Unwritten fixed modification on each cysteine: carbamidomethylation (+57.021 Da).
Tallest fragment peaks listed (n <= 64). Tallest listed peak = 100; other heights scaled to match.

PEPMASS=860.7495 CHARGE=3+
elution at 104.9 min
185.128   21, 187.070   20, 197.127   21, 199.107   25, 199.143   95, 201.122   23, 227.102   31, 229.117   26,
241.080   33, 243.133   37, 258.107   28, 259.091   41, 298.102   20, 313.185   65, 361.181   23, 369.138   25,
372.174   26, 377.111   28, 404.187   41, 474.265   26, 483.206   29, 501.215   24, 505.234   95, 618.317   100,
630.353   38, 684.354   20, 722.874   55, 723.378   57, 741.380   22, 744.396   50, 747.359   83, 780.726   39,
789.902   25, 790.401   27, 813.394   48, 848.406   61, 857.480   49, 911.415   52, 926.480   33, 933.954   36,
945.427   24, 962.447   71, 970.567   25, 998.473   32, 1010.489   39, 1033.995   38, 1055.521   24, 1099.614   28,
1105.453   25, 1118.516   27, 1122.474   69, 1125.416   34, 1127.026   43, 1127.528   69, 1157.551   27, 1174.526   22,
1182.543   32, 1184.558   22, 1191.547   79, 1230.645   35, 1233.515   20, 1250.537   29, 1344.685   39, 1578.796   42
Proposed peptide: VVEGEAESNSPHNMEILNGVLGER (high)
Modified residues: none
Precursor error: -0.7 ppm
Stretches of unproven order: G4-E5, S8-S10, G19-V20, G22-R24
Peak assignments:
b2	199.143
internal GEA	258.107
y3	361.181
y4	474.265
y6	630.353
y13++	741.380
y7	744.396
y14++	789.902
y14++ iso1	790.401
y8	857.480
y17++	933.954
y9	970.567
y18++	998.473
y19++	1033.995
y10	1099.614
y21-NH3++	1118.516
y21++	1127.026
y21++ iso1	1127.528
y22-H2O++	1182.543
y22++	1191.547
y11	1230.645
y12	1344.685
y14	1578.796

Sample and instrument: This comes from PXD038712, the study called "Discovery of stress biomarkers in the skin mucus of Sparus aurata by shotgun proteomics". The sample is from Sparus aurata. Conditions of this sample: material: skin mucus; treatment: hypoxia. Protein cleavage by trypsin. Analysis was carried out on Q Exactive.